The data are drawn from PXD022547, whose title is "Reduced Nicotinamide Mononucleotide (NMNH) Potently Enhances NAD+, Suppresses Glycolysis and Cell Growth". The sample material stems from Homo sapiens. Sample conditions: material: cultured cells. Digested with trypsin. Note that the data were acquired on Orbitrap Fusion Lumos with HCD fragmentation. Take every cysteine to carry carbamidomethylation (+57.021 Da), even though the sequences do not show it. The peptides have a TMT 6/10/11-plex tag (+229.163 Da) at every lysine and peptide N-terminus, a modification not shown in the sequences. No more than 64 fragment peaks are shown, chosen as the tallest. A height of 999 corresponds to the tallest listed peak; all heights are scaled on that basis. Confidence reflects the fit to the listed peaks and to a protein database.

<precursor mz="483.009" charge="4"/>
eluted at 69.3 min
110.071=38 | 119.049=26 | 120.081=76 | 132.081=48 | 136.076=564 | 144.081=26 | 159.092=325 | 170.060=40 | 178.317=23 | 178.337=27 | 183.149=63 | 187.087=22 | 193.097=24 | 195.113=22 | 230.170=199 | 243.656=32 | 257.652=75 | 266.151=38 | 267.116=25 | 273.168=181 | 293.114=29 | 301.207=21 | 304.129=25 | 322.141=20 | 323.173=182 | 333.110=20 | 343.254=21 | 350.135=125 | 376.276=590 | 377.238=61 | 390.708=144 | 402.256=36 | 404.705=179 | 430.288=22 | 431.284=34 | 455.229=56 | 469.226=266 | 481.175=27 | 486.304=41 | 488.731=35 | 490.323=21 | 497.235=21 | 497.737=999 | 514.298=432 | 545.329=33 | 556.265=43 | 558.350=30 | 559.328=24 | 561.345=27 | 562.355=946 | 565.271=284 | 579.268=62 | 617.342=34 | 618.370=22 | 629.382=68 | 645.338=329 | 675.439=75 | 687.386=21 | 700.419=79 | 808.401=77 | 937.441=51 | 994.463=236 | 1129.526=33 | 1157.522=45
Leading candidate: FHMYEGYPLWK
Certainty: almost certain
Mods: only the fixed ones
Chemical formula: C89[13C]8H135N17[15N]2O20S
Intensity explained: 81%
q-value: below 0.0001
Protein match: Purine nucleoside phosphorylase (PNP, P00491)
Position in protein: 85-95
Precursor neutral mass: 1928.007 Da
Order taken from the database: none
Marked peaks:
376.276: y1
562.355: y2
675.439: y3
377.238: b1
514.298: b2
257.652: b2++
645.338: b3
323.173: b3++
808.401: b4
404.705: b4++
937.441: b5
469.226: b5++
994.463: b6
497.737: b6++
1157.522: b7
579.268: b7++
545.329: y2-NH3
273.168: y2-NH3++
488.731: b6-H2O++
486.304: a2
617.342: a3
293.114: int. YE
350.135: int. YEG
481.175: int. MYEG
110.071: immonium H
120.081: immonium F
136.076: immonium Y
159.092: immonium W
230.170: intact tag